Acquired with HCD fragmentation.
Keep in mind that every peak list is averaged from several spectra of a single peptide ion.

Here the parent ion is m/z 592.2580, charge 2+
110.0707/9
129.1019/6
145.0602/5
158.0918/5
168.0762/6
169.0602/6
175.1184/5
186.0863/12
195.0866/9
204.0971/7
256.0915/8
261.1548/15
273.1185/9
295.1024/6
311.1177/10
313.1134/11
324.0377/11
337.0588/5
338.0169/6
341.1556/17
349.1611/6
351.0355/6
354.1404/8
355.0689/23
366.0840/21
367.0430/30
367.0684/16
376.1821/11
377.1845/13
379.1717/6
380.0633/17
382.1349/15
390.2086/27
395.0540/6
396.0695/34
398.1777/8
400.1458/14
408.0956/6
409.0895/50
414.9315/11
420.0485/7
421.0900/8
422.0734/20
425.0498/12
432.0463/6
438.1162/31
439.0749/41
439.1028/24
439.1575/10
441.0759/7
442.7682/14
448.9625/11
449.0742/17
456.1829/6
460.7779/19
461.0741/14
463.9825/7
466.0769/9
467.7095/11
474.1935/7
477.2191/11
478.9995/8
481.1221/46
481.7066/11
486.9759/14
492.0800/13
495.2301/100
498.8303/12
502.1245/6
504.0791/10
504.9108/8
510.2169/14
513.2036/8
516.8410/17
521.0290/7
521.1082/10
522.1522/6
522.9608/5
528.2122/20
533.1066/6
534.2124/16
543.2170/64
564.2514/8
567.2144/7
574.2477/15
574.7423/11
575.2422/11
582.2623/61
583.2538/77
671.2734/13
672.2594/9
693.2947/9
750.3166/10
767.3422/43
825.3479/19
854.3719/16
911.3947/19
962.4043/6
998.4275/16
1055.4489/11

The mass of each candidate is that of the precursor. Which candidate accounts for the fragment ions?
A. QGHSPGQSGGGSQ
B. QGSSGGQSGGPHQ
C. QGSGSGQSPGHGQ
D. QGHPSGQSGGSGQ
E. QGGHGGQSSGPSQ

Option C. How many b and y ions match? 5 for A, 10 for B, 13 for C, 6 for D and 4 for E.

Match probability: 99%
Annotation:
110.0707: Imm-H
158.0918: a2+
168.0762: b2-H2O+
169.0602: b2-NH3+
186.0863: b2+
204.0971: y2+
256.0915: b3-NH3+
273.1185: b3+
313.1134: b4-NH3+
341.1556: y3+
349.1611: int PGHG
379.1717: int SPGH
398.1777: y4+
400.1458: b5-NH3+
456.1829: b6-H2O+
474.1935: b6+
481.7066: b11-H2O++
495.2301: y5+
510.2169: b12-H2O++
564.2514: y6-H2O+
582.2623: y6+
583.2538: p-H2O++
671.2734: b8-H2O+
672.2594: b8-NH3+
693.2947: y7-NH3+
750.3166: y8-NH3+
767.3422: y8+
825.3479: b10-H2O+
854.3719: y9+
911.3947: y10+
962.4043: b11-H2O+
998.4275: y11+
1055.4489: y12+